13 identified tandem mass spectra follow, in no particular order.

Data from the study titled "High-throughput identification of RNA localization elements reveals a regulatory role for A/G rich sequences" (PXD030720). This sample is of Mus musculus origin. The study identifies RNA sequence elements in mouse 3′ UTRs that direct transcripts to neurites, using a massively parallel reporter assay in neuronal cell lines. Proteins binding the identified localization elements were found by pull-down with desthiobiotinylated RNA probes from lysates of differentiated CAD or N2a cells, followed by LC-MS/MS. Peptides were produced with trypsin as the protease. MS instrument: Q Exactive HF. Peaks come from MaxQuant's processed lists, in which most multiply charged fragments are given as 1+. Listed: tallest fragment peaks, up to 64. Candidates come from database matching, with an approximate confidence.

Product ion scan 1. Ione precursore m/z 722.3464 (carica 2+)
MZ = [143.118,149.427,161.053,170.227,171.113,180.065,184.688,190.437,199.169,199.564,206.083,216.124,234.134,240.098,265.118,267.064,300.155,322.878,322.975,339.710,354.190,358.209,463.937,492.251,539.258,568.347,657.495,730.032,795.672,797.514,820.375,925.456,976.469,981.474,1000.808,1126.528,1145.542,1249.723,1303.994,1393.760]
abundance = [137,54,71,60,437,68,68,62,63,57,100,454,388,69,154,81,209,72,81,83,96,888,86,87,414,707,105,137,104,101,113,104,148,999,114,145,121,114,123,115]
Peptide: VAEYGGNTLGYGSR - 90%
Backbone bonds with an ion: 4 of 13
Peak assignments: 981.47: y_10, 171.11: b_2, 539.26: y_5, 300.16: b_3, 1126.53: y_11-H2O, 143.12: a_2

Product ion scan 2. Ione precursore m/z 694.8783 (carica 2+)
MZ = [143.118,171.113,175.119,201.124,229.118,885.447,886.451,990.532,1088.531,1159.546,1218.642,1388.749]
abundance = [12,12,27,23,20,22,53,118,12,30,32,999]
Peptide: AVIDAAETSSLRR - 90%
Backbone bonds with an ion: 3 of 12
Peak assignments: 1388.75: precursor, 990.53: y_9, 1218.64: y_11, 175.12: y_1, 1088.53: y_10-NH3, 171.11: b_2, 143.12: a_2

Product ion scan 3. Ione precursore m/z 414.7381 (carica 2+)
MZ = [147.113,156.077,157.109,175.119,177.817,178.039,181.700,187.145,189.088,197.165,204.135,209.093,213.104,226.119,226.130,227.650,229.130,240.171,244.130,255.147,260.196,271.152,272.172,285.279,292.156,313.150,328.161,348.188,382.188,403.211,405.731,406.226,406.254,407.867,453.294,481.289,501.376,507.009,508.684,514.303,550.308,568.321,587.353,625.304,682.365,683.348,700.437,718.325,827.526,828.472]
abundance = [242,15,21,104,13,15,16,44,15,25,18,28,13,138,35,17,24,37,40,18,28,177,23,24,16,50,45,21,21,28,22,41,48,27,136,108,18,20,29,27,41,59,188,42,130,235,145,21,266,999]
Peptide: RNPLSNK - 95%
Backbone bonds with an ion: 4 of 6
Peak assignments: 828.47: precursor, 147.11: y_1, 271.15: b_2, 453.29: a_4, 682.37: b_6, 481.29: b_4, 568.32: b_5, 550.31: b_5-H2O, 406.23: precursor-NH3++, 244.13: y_2-NH3, 405.73: precursor-H2O++, 348.19: y_3

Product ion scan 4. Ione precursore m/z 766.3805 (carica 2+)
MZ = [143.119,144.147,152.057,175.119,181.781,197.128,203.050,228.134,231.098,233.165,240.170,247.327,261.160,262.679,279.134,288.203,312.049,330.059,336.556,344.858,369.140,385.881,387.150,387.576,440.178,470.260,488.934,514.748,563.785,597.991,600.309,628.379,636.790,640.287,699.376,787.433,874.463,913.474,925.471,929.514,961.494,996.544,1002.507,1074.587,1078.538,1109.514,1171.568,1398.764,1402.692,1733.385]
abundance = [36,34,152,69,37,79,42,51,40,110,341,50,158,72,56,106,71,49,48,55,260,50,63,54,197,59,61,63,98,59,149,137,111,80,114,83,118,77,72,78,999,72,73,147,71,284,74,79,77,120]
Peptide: EEQALSSLQEELR - 99%
Backbone bonds with an ion: 7 of 12
Peak assignments: 961.49: y_8, 369.14: b_3-H2O, 440.18: b_4-H2O, 1074.59: y_9, 874.46: y_7, 288.20: y_2, 787.43: y_6, 640.29: b_6-H2O, 175.12: y_1, 387.15: b_3, 231.10: a_2

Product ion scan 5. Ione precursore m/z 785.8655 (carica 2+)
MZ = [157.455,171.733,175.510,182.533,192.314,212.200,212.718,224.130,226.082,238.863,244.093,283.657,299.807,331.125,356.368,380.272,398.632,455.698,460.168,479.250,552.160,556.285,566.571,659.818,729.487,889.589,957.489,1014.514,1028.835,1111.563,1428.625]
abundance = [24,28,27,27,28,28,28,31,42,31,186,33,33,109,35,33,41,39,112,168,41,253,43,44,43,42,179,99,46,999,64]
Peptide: SENEPGPPEAESTVK - 90%
Backbone bonds with an ion: 4 of 14
Peak assignments: 1111.56: y_11, 556.29: y_11++, 244.09: internal EN, 957.49: y_9, 479.25: y_9++, 460.17: b_4, 331.13: b_3, 1014.51: y_10, 226.08: internal EN-H2O

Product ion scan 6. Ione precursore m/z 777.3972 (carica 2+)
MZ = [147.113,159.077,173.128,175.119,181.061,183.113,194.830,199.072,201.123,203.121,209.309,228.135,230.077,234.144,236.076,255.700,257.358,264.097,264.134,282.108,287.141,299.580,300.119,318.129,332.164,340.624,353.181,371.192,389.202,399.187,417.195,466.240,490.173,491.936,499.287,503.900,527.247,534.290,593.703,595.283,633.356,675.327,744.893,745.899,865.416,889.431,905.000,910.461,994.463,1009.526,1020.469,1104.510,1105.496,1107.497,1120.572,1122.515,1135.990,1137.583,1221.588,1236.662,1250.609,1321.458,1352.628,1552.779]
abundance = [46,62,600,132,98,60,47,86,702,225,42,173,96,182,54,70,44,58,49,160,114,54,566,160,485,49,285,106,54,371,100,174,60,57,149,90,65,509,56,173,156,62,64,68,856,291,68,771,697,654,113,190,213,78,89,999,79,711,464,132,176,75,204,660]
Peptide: ESTVQVNYVSNVSK - 99%
Backbone bonds with an ion: 9 of 13
Peak assignments: 910.46: y_8, 1137.58: y_10, 1009.53: y_9, 300.12: b_3-H2O, 534.29: y_5, 1221.59: b_11, 399.19: b_4-H2O, 234.14: y_2, 318.13: b_3, 633.36: y_6, 1236.66: y_11, 417.20: b_4, 1120.57: y_10-NH3, 199.07: b_2-H2O, 527.25: b_5-H2O, 389.20: a_4, 147.11: y_1

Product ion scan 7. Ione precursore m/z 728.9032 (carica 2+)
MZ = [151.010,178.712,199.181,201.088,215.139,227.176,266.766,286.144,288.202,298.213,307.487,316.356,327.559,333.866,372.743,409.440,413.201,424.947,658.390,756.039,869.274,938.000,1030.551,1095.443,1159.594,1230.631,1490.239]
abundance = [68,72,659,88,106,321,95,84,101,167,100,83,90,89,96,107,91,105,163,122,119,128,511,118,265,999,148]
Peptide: ILAESDGLLQELR - 90%
Backbone bonds with an ion: 5 of 12
Peak assignments: 1230.63: y_11, 199.18: a_2, 1030.55: y_9, 227.18: b_2, 1159.59: y_10, 298.21: b_3, 658.39: y_5, 288.20: y_2, 201.09: internal AE

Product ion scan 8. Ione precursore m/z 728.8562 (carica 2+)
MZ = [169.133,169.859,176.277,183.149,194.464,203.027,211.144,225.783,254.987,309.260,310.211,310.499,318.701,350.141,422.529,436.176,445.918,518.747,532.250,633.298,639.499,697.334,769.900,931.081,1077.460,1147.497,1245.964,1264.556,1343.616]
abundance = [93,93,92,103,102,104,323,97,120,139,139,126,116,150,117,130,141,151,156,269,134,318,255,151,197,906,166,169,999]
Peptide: LPVAADEQTGNGER - 90%
Backbone bonds with an ion: 5 of 13
Peak assignments: 1343.62: y_13, 1147.50: y_11, 211.14: b_2, 633.30: y_6, 1264.56: b_13-H2O, 532.25: y_5, 310.21: b_3, 183.15: a_2

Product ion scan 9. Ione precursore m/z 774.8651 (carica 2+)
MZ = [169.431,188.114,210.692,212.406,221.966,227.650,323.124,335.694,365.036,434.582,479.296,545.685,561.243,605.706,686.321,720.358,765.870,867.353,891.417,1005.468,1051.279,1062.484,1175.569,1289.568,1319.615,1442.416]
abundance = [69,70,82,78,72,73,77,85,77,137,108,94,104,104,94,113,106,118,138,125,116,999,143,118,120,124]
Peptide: AASGSLGNGNTGQDTAK - 90%
Backbone bonds with an ion: 6 of 16
Peak assignments: 1062.48: y_11, 1175.57: y_12, 891.42: y_9, 1005.47: y_10, 1319.62: y_14, 720.36: y_7, 765.87: precursor-H2O++

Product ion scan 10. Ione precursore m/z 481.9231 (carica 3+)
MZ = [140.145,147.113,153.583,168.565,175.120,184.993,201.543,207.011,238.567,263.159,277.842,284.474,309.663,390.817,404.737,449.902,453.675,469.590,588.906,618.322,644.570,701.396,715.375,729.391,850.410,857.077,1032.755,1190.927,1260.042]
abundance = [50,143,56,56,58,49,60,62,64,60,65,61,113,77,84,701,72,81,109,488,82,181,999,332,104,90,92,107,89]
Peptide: KREESVPPSSTAR - 90%
Backbone bonds with an ion: 3 of 12
Peak assignments: 715.38: y_7, 618.32: y_6, 729.39: b_6, 701.40: a_6, 309.66: y_6++, 175.12: y_1

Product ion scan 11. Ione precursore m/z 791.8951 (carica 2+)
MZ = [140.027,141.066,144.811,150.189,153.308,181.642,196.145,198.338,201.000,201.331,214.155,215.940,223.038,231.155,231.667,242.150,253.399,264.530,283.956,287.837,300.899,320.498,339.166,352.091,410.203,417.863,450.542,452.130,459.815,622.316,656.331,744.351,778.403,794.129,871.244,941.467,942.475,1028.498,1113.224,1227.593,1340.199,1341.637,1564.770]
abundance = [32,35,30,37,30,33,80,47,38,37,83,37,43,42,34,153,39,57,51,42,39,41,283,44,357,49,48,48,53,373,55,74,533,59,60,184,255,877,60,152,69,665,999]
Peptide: QLNAQSYGVTSSTAR - 90%
Backbone bonds with an ion: 6 of 14
Peak assignments: 1028.50: y_10, 1341.64: y_13, 778.40: y_8, 622.32: y_6, 410.20: b_4-NH3, 339.17: b_3-NH3, 941.47: y_9, 242.15: b_2, 1227.59: y_12, 214.16: a_2

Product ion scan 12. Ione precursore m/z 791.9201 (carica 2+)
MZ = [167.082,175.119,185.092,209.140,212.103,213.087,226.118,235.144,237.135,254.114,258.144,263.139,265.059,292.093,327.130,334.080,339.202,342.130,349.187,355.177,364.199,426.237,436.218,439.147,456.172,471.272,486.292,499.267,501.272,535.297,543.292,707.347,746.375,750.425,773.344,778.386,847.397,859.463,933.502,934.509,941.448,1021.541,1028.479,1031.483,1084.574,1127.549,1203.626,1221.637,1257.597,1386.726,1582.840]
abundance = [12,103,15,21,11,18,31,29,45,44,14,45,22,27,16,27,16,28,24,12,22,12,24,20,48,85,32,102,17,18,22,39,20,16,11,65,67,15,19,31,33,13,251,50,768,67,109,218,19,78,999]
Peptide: YVVHPQISALNADR - 90%
Backbone bonds with an ion: 6 of 13
Peak assignments: 1582.84: precursor, 1084.57: y_10, 1221.64: y_11, 1203.63: y_11-H2O, 175.12: y_1, 499.27: b_4, 471.27: a_4, 263.14: b_2, 707.35: b_6-NH3, 235.14: a_2, 746.38: y_7, 339.20: internal PQI, 859.46: y_8, 426.24: internal PQIS

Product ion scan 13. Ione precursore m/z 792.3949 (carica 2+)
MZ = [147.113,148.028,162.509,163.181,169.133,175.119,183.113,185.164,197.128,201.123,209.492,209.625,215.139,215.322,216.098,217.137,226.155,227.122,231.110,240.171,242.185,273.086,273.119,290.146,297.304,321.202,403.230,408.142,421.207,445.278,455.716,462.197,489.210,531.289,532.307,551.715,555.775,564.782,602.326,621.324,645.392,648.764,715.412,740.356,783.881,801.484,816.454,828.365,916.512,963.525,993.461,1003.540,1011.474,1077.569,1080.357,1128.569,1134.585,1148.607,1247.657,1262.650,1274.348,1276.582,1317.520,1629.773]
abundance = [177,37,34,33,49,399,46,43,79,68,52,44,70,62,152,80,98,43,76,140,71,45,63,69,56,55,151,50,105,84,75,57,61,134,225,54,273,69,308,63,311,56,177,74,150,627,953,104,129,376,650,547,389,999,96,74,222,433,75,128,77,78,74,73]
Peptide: YGTNANFTLAQLDR - 99%
Backbone bonds with an ion: 11 of 13
Peak assignments: 1077.57: y_9, 816.45: y_7, 1148.61: y_10, 175.12: y_1, 963.53: y_8, 602.33: y_5, 715.41: y_6, 216.10: internal TN, 403.23: y_3, 783.88: precursor-NH3++, 531.29: y_4, 1262.65: y_11, 197.13: internal TL-H2O, 215.14: internal TL, 290.15: y_2, 273.12: y_2-NH3, 489.21: b_5-H2O